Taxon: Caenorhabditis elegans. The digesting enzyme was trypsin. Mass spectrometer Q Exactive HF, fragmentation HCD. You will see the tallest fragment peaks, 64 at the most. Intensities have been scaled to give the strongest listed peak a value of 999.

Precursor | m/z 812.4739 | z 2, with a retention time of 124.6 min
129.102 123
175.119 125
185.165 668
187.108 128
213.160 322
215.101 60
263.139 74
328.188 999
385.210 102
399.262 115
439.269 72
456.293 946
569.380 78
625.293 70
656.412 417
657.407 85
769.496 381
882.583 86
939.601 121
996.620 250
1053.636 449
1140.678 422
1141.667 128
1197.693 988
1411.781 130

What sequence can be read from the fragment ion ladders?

Taking the precursor at m/z 812.4739 with its charge of 2+, we get a neutral mass of 1622.933 Da.

Series: y; read from: C-terminus; start: water plus a proton (19.018):
y1 175.119: +156.101 = R
y 456.293: +281.174 = a stretch that the mass alone does not identify
y 569.380: +113.087 = L/I
y 656.412: +87.032 = S
y 769.496: +113.084 = L/I
y 882.583: +113.087 = L/I
y 939.601: +57.018 = G
y 996.620: +57.019 = G
y 1053.636: +57.016 = G
y 1140.678: +87.042 = S
y 1197.693: +57.015 = G
y 1411.781: +214.088 = a gap that fits D + V (order open)
From the last y ion to the intact peptide (MH+): 212.16 = a gap that fits L/I + V (order open)

b series, reading in from the N-terminus, initial value a proton (1.007):
b2 213.160: +212.153 = a gap that fits L/I + V (order open)
b3 328.188: +115.028 = D

Given the precursor mass, the b ion at 328.188 and the y ion at 1197.693 break bonds that are 99.07 apart: V

Reading, N- to C-terminus: {212.153}DVGSGGGLLSL{281.174}R (unresolved stretches are given as masses). L is written for L/I.

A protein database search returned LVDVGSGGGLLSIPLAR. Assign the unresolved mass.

LV weighs 212.152, for the gap of 212.153.
PLA weighs 281.174, for the gap of 281.174.
Its calculated mass is 1622.936 Da, and the precursor gives 1622.933.

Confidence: 99%
Ions assigned:
ion	m/z
y_1	175.119
y_4	456.293
y_5	569.380
y_6	656.412
y_7	769.496
y_8	882.583
y_9	939.601
y_10	996.620
y_11	1053.636
y_12	1140.678
y_13	1197.693
y_15	1411.781
b_2	213.160
b_3	328.188
y_4-17	439.269
a_2	185.165
int. VD-28	187.108
int. VD	215.101